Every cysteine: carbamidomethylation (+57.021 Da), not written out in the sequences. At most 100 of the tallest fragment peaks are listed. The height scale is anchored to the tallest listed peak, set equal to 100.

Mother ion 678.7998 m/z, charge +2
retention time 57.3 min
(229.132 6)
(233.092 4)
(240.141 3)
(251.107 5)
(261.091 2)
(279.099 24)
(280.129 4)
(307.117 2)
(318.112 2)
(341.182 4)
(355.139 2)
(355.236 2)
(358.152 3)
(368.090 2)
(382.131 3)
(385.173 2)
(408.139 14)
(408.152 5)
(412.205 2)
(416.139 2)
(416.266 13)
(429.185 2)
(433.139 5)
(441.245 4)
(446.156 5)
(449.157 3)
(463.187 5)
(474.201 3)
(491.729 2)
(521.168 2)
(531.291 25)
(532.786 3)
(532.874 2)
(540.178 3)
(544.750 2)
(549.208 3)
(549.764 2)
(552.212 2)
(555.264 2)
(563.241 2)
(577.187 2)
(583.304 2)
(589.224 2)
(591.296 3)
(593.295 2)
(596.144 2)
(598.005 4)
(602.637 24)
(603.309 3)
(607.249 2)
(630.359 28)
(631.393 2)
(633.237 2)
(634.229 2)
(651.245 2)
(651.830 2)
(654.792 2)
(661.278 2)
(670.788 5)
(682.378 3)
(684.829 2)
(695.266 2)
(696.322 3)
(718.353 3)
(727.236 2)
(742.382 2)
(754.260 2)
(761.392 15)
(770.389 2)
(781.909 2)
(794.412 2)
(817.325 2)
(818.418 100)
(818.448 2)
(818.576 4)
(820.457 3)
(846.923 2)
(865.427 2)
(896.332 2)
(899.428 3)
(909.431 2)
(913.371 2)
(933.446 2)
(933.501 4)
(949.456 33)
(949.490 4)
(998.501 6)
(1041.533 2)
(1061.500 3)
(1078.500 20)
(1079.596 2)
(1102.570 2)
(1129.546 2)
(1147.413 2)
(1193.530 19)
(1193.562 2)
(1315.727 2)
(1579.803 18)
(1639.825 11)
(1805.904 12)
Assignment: YDEMGMVDAVAR, firm, 99%
PTMs: none | Calculated mass: 1355.5850 Da | Intensity explained: 54% | Residues whose order the peaks leave open: A9-R12
Explained peaks: 229.132 = y(2)-NH3; 251.107 = a(2); 261.091 = b(2)-H2O; 279.099 = b(2); 318.112 = int(EMG); 408.139 = b(3); 416.266 = y(4); 433.139 = int(DEMG); 521.168 = b(4)-H2O; 531.291 = y(5); 630.359 = y(6); 727.236 = b(6); 761.392 = y(7); 818.418 = y(8); 949.456 = y(9); 1078.500 = y(10); 1193.530 = y(11)

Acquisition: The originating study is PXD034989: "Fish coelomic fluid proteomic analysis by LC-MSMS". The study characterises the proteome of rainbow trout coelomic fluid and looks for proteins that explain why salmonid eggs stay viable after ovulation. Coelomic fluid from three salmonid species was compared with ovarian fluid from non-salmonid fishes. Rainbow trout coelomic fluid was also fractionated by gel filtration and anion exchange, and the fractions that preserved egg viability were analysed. Enzyme: trypsin. MS instrument: timsTOF Pro.